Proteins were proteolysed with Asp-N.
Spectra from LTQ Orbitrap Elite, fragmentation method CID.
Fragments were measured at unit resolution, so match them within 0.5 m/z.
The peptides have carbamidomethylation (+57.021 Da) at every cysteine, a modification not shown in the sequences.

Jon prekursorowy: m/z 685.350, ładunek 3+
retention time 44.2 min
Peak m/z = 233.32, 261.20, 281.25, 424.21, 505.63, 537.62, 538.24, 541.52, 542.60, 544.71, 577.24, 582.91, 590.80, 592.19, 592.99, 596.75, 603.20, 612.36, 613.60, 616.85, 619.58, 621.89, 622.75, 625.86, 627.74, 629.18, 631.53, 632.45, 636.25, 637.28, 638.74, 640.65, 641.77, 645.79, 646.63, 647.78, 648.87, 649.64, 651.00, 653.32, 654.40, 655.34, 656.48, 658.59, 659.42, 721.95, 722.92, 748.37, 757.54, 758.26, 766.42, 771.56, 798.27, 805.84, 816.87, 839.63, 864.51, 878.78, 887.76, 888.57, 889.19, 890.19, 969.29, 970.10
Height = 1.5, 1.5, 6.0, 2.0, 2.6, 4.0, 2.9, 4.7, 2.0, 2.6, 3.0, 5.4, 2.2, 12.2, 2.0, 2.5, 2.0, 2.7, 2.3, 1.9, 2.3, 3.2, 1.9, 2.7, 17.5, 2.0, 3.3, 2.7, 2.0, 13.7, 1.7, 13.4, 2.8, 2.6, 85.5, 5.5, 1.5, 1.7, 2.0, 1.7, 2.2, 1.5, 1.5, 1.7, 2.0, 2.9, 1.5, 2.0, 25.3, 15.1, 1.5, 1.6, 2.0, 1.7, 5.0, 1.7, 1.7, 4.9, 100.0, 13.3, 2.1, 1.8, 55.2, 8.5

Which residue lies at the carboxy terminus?
V (valine).

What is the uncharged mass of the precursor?
2053.028 Da, from (m/z − 1.00728) × 3.

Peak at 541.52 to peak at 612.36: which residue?
The observed gap, 70.84, agrees with the residue mass of alanine (A), 71.04.

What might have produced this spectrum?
{"AKKHSTKQEGPSYAPYYV": 0.99}

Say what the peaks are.
281.25 = y2 | 541.52 = y4 | 542.60 = y4 13C | 592.19 = b16³⁺ | 612.36 = y5 | 640.65 = b12²⁺ | 646.63 = b17³⁺ | 721.95 = b13²⁺ | 757.54 = b14²⁺ | 887.76 = b16²⁺ | 969.29 = b17²⁺